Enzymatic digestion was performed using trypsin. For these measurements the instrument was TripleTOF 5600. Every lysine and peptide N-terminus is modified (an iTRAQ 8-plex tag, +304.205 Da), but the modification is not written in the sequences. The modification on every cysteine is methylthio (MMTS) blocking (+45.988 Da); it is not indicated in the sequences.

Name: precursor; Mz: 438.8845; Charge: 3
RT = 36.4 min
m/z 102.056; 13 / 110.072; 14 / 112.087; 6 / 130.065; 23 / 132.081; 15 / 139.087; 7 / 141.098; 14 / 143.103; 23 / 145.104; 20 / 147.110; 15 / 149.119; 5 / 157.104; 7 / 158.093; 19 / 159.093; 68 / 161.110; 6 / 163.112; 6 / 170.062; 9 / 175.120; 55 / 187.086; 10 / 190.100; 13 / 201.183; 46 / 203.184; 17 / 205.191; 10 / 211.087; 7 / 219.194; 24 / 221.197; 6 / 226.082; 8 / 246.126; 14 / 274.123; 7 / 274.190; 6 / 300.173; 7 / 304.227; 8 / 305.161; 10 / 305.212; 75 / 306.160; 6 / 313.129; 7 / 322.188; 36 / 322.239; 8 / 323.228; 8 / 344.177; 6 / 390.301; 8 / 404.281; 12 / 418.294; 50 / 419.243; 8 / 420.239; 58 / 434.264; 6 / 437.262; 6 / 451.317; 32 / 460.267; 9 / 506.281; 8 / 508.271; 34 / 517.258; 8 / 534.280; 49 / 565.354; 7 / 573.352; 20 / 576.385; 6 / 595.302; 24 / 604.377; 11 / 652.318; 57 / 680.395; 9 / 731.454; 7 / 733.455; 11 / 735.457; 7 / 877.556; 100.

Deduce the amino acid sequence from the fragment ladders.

Since the precursor at m/z 438.8845 has charge 3+, its neutral mass is 1313.632 Da.

The y ladder begins at 19.018 (water plus a proton) and is read from the C-terminus:
y1 175.120: +156.102 = R
y2 322.188: +147.068 = F
y3 508.271: +186.083 = W
y4 595.302: +87.031 = S
y5 652.318: +57.016 = G
Subtracting the last y ion from MH+: 662.32 = a stretch of undetermined residues

b ladder as read from the N-terminus, with a proton (1.007) as the base:
b1 420.239: +419.232 = D with the terminal +304.21
b2 534.280: +114.041 = N

Given the precursor mass, the b ion at 534.280 and the y ion at 652.318 break bonds that are 129.05 apart: E

DNEGSWFR is the matched peptide, and its calculated mass is 1313.631 Da.

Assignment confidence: very high
Labelled peaks: 305.212 = intact tag | 159.093 = Imm-W | 420.239 = b1 | 652.318 = y5 | 175.120 = y1 | 534.280 = b2 | 322.188 = y2 | 508.271 = y3 | 595.302 = y4 | 158.093 = y1-NH3 | 246.126 = y3-NH3++ | 102.056 = Imm-E | 305.161 = y2-NH3 | 506.281 = a2 | 517.258 = b2-NH3 | 112.087 = Imm-R-NH3